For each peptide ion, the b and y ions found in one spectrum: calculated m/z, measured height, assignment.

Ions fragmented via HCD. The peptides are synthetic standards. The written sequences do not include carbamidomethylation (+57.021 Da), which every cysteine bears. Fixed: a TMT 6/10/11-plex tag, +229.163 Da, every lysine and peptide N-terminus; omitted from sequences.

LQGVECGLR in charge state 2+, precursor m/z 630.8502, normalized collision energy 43
add_peak(175.119, 999) y1
add_peak(288.203, 70) y2
add_peak(343.254, 599) b1
add_peak(345.224, 130) y3
add_peak(471.313, 340) b2
add_peak(505.255, 569) y4
add_peak(528.334, 739) b3
add_peak(627.403, 509) b4
add_peak(634.298, 70) y5
add_peak(733.366, 70) y6
add_peak(756.445, 400) b5
add_peak(790.388, 300) y7
add_peak(916.476, 120) b6
add_peak(918.446, 270) y8
add_peak(973.497, 210) b7
add_peak(1086.582, 140) b8

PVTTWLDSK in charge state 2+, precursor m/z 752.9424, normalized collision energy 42
add_peak(327.223, 60) b1
add_peak(376.276, 220) y1
add_peak(426.291, 480) b2
add_peak(463.308, 999) y2
add_peak(527.339, 300) b3
add_peak(578.335, 230) y3
add_peak(628.387, 260) b4
add_peak(691.419, 180) y4
add_peak(814.466, 130) b5
add_peak(877.498, 130) y5
add_peak(927.550, 60) b6
add_peak(978.546, 80) y6
add_peak(1042.577, 140) b7
add_peak(1079.593, 90) y7
add_peak(1129.609, 10) b8
add_peak(1178.662, 20) y8

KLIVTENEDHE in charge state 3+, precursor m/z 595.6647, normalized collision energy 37
add_peak(148.060, 30) y1
add_peak(285.119, 659) y2
add_peak(294.218, 190) b1 2+
add_peak(350.760, 450) b2 2+
add_peak(400.146, 160) y3
add_peak(407.302, 739) b3 2+
add_peak(456.836, 539) b4 2+
add_peak(507.360, 360) b5 2+
add_peak(529.189, 20) y4
add_peak(571.881, 529) b6 2+
add_peak(587.428, 80) b1
add_peak(628.903, 509) b7 2+
add_peak(643.232, 50) y5
add_peak(693.424, 270) b8 2+
add_peak(700.512, 80) b2
add_peak(750.937, 999) b9 2+
add_peak(772.274, 30) y6
add_peak(813.596, 90) b3
add_peak(873.322, 40) y7
add_peak(912.665, 70) b4
add_peak(972.391, 50) y8
add_peak(1013.712, 20) b5
add_peak(1142.755, 20) b6
add_peak(1198.559, 10) y10

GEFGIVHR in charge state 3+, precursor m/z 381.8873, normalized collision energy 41
add_peak(156.593, 110) y2 2+
add_peak(175.119, 709) y1
add_peak(206.127, 20) y3 2+
add_peak(287.192, 310) b1
add_peak(312.178, 320) y2
add_peak(411.246, 390) y3
add_peak(416.234, 999) b2
add_peak(524.330, 50) y4
add_peak(563.303, 310) b3
add_peak(581.352, 70) y5
add_peak(620.324, 400) b4

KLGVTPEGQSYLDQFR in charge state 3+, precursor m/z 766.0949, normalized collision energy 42
add_peak(175.119, 380) y1
add_peak(283.140, 10) y4 2+
add_peak(294.218, 220) b1 2+
add_peak(322.187, 100) y2
add_peak(350.760, 190) b2 2+
add_peak(379.270, 999) b3 2+
add_peak(428.805, 400) b4 2+
add_peak(450.246, 829) y3
add_peak(479.328, 350) b5 2+
add_peak(527.855, 10) b6 2+
add_peak(565.273, 120) y4
add_peak(587.428, 220) b1
add_peak(592.376, 120) b7 2+
add_peak(620.887, 70) b8 2+
add_peak(678.357, 100) y5
add_peak(684.916, 90) b9 2+
add_peak(700.512, 90) b2
add_peak(728.432, 40) b10 2+
add_peak(757.534, 220) b3
add_peak(841.420, 70) y6
add_peak(856.602, 110) b4
add_peak(928.452, 110) y7
add_peak(957.650, 70) b5
add_peak(1056.511, 20) y8
add_peak(1113.532, 130) y9
add_peak(1242.575, 50) y10
add_peak(1339.628, 90) y11

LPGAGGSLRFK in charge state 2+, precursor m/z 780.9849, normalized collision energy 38
add_peak(343.254, 939) b1
add_peak(376.276, 80) y1
add_peak(440.307, 20) b2
add_peak(497.328, 20) b3
add_peak(519.817, 50) b9 2+
add_peak(523.344, 70) y2
add_peak(568.366, 30) b4
add_peak(593.351, 10) b10 2+
add_peak(609.861, 460) y10 2+
add_peak(625.387, 10) b5
add_peak(679.445, 10) y3
add_peak(769.441, 10) b7
add_peak(792.529, 20) y4
add_peak(993.604, 40) y7
add_peak(1121.663, 50) y9
add_peak(1218.716, 999) y10

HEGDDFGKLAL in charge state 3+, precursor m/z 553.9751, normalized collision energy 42
add_peak(132.102, 90) y1
add_peak(184.118, 60) b1 2+
add_peak(203.139, 70) y2
add_peak(248.639, 160) b2 2+
add_peak(277.150, 220) b3 2+
add_peak(334.664, 500) b4 2+
add_peak(367.229, 500) b1
add_peak(392.177, 999) b5 2+
add_peak(465.711, 50) b6 2+
add_peak(494.222, 130) b7 2+
add_peak(496.272, 140) b2
add_peak(553.293, 70) b3
add_peak(668.320, 190) b4
add_peak(672.851, 250) b8 2+
add_peak(673.481, 30) y4
add_peak(729.393, 10) b9 2+
add_peak(730.502, 100) y5
add_peak(783.347, 370) b5
add_peak(877.571, 10) y6
add_peak(987.437, 20) b7

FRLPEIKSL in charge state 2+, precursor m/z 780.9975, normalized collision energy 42
add_peak(377.239, 296) b1
add_peak(436.763, 102) b5 2+
add_peak(533.340, 999) b2
add_peak(576.392, 449) y3
add_peak(592.882, 71) y8 2+
add_peak(646.424, 173) b3
add_peak(671.934, 235) b7 2+
add_peak(689.476, 316) y4
add_peak(715.450, 184) b8 2+
add_peak(872.519, 459) b5
add_peak(915.571, 785) y6
add_peak(985.603, 122) b6
add_peak(1028.655, 296) y7

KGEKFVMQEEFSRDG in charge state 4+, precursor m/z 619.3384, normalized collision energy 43
add_peak(191.066, 150) y2
add_peak(294.218, 310) b1 2+
add_peak(322.728, 60) b2 2+
add_peak(347.167, 190) y3
add_peak(377.588, 360) b4 3+
add_peak(387.250, 400) b3 2+
add_peak(426.611, 879) b5 3+
add_peak(434.199, 509) y4
add_peak(459.634, 999) b6 3+
add_peak(503.314, 529) b7 3+
add_peak(546.000, 370) b8 3+
add_peak(565.879, 270) b4 2+
add_peak(581.268, 799) y5
add_peak(587.428, 210) b1
add_peak(589.014, 360) b9 3+
add_peak(632.029, 290) b10 3+
add_peak(639.413, 549) b5 2+
add_peak(688.947, 420) b6 2+
add_peak(710.310, 679) y6
add_peak(754.467, 240) b7 2+
add_peak(818.497, 110) b8 2+
add_peak(839.353, 450) y7
add_peak(967.412, 320) y8
add_peak(1098.452, 400) y9
add_peak(1197.521, 110) y10
add_peak(1344.589, 100) y11

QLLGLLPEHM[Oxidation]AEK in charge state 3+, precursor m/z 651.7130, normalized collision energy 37
add_peak(358.229, 210) b1
add_peak(362.199, 10) y4 2+
add_peak(376.276, 330) y1
add_peak(430.729, 240) y5 2+
add_peak(471.313, 230) b2
add_peak(495.250, 20) y6 2+
add_peak(505.318, 270) y2
add_peak(543.776, 160) y7 2+
add_peak(576.355, 679) y3
add_peak(584.397, 200) b3
add_peak(600.318, 20) y8 2+
add_peak(615.874, 110) b9 2+
add_peak(641.418, 779) b4
add_peak(689.392, 30) b10 2+
add_peak(723.391, 180) y4
add_peak(754.502, 999) b5
add_peak(798.455, 20) y12 2+
add_peak(860.450, 40) y5
add_peak(867.586, 709) b6
add_peak(964.639, 10) b7
add_peak(989.492, 30) y6
add_peak(1086.545, 60) y7
add_peak(1093.682, 220) b8